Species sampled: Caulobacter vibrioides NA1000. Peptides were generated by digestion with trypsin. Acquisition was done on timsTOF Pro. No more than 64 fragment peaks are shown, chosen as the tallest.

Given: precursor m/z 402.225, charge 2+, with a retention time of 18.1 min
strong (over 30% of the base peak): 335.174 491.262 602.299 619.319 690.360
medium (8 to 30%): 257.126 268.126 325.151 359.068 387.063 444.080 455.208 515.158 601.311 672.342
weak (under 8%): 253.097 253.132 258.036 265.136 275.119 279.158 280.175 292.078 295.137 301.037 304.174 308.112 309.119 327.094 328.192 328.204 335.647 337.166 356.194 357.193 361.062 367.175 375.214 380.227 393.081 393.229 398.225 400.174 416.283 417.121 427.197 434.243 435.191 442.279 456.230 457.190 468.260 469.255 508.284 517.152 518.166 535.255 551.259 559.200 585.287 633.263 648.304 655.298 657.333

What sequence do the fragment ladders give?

At charge 2+, a precursor m/z of 402.225 gives a neutral mass of 802.435 Da.

In the y series, reading runs from the C-terminus and begins at water plus a proton (19.018):
y ion 335.174: +316.156 = a gap (residues unknown)
y ion 434.243: +99.069 = V
y ion 491.262: +57.019 = G
y ion 619.319: +128.057 = Q
y ion 690.360: +71.041 = A
What remains between the final y ion and the whole peptide (MH+)? 113.08 = L/I

What the steps support is LAQGV<gap 316.156>; they leave the rest open. Read L as L or I.

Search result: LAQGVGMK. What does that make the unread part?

Gap 316.156 -> GMK (316.157)
Whole peptide: calculated 802.437 Da, measured 802.435.

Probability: 99%
Peaks accounted for: 602.299 = y_6-NH3, 690.360 = y_7, 491.262 = y_5, 335.174 = y_3, 619.319 = y_6, 257.126 = AQG internal, 657.333 = b_7, 434.243 = y_4, 337.166 = y_7-NH3++, 356.194 = AQGV internal, 508.284 = b_6-H2O